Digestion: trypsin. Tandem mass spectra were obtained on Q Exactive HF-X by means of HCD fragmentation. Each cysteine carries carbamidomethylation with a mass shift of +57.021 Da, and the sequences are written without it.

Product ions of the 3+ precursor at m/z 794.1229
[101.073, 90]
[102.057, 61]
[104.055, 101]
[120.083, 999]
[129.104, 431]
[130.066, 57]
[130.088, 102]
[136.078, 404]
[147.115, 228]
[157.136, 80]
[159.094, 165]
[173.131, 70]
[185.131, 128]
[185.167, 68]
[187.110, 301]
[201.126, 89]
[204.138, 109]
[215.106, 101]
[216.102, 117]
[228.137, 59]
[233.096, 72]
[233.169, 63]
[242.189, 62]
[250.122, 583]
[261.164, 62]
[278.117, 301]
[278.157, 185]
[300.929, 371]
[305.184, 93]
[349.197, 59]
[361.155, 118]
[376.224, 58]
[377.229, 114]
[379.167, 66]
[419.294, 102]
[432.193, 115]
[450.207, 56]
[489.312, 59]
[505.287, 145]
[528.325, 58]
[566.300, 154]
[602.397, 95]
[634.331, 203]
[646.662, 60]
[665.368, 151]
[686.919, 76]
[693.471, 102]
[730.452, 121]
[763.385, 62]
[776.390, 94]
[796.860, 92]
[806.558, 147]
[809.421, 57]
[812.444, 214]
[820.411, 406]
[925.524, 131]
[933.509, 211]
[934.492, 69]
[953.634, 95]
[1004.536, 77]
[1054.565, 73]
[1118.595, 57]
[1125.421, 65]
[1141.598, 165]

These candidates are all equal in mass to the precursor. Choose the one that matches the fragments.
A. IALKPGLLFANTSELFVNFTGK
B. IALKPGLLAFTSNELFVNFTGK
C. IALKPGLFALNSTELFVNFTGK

Selected: A, IALKPGLLFANTSELFVNFTGK. b and y ions with a match: 13 for A, 11 for B and 10 for C.

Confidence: confident
Peaks accounted for:
y1 +K	147.12
y2 +G	204.14
y3 +T	305.18
y5 +NF	566.30
y6 +V	665.37
y7 +F	812.44
y8 +L	925.52
y9 +E	1054.57
y10 +S	1141.60
b2 +IA	185.13
b7	693.47
b8 +L	806.56
b9 +F	953.63
y1-H2O	129.10
y1-NH3	130.09
y2-NH3	187.11
a2	157.14
internal-PGLLF	528.33
imm(E)	102.06
imm(F)	120.08